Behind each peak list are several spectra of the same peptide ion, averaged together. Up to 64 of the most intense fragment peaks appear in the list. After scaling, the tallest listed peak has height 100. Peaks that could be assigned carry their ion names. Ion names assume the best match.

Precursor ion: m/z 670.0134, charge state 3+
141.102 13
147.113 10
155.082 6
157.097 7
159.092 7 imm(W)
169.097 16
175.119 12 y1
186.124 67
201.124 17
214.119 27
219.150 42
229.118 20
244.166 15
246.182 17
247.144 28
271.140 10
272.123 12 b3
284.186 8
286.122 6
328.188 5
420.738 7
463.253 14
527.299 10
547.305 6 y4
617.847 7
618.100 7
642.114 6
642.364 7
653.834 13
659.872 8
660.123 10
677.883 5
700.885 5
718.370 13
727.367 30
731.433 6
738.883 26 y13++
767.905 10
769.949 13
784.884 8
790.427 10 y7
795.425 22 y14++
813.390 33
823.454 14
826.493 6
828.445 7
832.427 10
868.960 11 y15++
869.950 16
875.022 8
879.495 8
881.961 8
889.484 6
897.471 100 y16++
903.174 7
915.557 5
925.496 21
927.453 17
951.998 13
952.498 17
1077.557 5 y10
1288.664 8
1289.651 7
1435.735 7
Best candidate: N[Deamidated]VGFIGWRGMVGSVLMQR
Posterior probability: 99%
PTMs: deamidation on N1 | From protein: Aspartate-semialdehyde dehydrogenase (asd, P0A9Q9) | Residues: 3-20

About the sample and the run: Derived from Escherichia coli. Fragmentation by HCD.